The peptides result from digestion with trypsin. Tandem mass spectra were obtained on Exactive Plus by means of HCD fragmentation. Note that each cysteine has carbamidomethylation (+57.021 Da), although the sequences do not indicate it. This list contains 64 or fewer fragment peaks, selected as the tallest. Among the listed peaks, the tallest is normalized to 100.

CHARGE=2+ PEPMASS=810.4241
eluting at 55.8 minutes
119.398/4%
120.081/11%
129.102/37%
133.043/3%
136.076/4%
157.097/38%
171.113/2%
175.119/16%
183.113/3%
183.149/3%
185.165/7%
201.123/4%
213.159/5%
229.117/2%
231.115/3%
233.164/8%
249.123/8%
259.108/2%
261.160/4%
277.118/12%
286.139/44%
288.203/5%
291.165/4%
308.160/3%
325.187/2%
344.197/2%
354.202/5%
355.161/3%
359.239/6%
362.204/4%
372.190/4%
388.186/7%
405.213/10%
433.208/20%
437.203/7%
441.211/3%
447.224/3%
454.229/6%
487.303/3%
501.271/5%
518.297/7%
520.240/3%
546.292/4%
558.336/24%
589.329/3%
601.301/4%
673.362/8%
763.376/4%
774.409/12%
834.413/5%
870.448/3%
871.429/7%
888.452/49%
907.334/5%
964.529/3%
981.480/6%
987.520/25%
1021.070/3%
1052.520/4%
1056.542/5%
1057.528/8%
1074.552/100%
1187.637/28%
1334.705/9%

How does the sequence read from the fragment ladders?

The precursor has m/z 810.4241 and charge 2+, which gives a neutral mass of 1618.834 Da.

y series, read from the C-terminus, starting from water plus a proton (19.018):
y1 175.119: +156.101 = R
y2 288.203: +113.084 = L/I
y3 359.239: +71.036 = A
y4 487.303: +128.064 = Q
y5 558.336: +71.033 = A
y6 673.362: +115.026 = D
y7 774.409: +101.047 = T
y8 888.452: +114.043 = N
y9 987.520: +99.068 = V
y10 1074.552: +87.032 = S
y11 1187.637: +113.085 = L/I
y12 1334.705: +147.068 = F
Last y ion to whole peptide (MH+): 285.14 = a mass that would fit E + R, or V + W

For the b series, read from the N-terminus and start from a proton (1.007):
b(n) 157.097: +156.090 = a mass that would fit R, or G + V
b(n) 286.139: +129.042 = E
b(n) 433.208: +147.069 = F
b(n) 546.292: +113.084 = L/I

These singly charged ions give only part of the sequence: [gap 156.090]EFLSVNTDAQALR. Read L as L or I.

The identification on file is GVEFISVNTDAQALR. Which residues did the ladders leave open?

GV weighs 156.090, for the gap of 156.090.
The whole peptide comes to 1618.831 Da, against 1618.834 measured.

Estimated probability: 0.99
Interpreted peaks: 175.119: y1, 288.203: y2, 359.239: y3, 487.303: y4, 558.336: y5, 673.362: y6, 774.409: y7, 888.452: y8, 987.520: y9, 1074.552: y10, 1187.637: y11, 1334.705: y12, 157.097: b2, 286.139: b3, 433.208: b4, 546.292: b5, 870.448: y8-H2O, 871.429: y8-NH3, 1056.542: y10-H2O, 1057.528: y10-NH3, 129.102: a2, 405.213: a4, 518.297: a5, 183.113: IS-H2O internal, 201.123: IS internal, 229.117: VE internal, 233.164: FI-CO internal, 249.123: EF-CO internal, 259.108: EF-H2O internal, 261.160: FI internal, 277.118: EF internal, 120.081: immonium F